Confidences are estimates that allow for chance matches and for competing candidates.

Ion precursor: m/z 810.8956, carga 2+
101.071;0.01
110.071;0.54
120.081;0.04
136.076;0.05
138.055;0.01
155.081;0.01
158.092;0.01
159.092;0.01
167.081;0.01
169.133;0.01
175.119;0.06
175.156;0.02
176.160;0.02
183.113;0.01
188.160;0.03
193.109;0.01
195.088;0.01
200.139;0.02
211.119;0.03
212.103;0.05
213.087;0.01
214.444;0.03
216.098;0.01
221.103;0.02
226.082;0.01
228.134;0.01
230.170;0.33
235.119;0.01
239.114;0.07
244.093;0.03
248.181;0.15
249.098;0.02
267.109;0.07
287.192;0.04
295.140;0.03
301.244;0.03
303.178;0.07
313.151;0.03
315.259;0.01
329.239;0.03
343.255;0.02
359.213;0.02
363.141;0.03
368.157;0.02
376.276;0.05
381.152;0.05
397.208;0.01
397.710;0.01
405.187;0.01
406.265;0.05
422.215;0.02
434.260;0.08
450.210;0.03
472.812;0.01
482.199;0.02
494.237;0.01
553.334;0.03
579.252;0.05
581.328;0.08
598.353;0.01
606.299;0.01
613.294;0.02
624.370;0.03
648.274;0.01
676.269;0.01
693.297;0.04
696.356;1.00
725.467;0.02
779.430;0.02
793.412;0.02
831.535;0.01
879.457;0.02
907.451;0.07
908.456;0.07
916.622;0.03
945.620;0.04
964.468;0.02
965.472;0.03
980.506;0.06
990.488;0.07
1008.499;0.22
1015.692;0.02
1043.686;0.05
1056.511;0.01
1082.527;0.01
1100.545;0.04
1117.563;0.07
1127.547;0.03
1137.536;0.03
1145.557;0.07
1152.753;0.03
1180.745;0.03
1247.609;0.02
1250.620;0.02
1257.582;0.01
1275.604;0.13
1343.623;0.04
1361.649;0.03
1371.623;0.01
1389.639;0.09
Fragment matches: 696.356 (b4), 110.071 (Imm-H), 230.170 (tag ion), 1008.499 (b7), 581.328 (b3), 434.260 (b2), 267.109 (int HE), 908.456 (b6 isotope), 239.114 (int TH), 990.488 (b7-H2O), 1117.563 (a8), 1145.557 (b8), 907.451 (b6), 980.506 (a7), 579.252 (int PNTHE), 381.152 (int HEN), 212.103 (int PN), 406.265 (a2), 693.297 (int PNTHEN), 287.192 (b1), 120.081 (Imm-F), 244.093 (int EN), 363.141 (int HEN-H2O), 313.151 (int PNT), 450.210 (int PNTH), 211.119 (int TH-CO), 553.334 (a3), 295.140 (int PNT-H2O), 1127.547 (b8-H2O), 368.157 (int THE), 249.098 (int HE-H2O), 793.412 (b5), 879.457 (a6), 482.199 (int NTHE), 613.294 (y5), 221.103 (int TH-H2O), 200.139 (int NL-CO), 226.082 (int EN-H2O), 216.098 (int NT), 494.237 (int HENL), 1371.623 (b10-NH3), 228.134 (int NL), 1257.582 (b9-NH3), 213.087 (int DP)
ID: (tmt)-GFFDPNTHENLT
Est. probability: 99%
Modifications: a TMT 6/10/11-plex tag on the N-terminus
Molecular formula: C70[13C]4H106N17[15N]O23
Share of listed intensity explained: 70%
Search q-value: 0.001
Neutral mass: 1619.777 Da
Specificity: one end was not made by the enzyme

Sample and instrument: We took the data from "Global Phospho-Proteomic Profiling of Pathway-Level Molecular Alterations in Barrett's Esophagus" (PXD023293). The sample analysed here came from Homo sapiens. Experimental condition: material: esophageal biopsy; multiplexed: Barrett's esophagus, paired adjacent normal and non-Barrett's control biopsies. The enzyme used for digestion was trypsin. What were the spectra measured on? Q Exactive HF-X. Processing: isotope clusters collapsed and converted to charge 1; other peaks left as measured.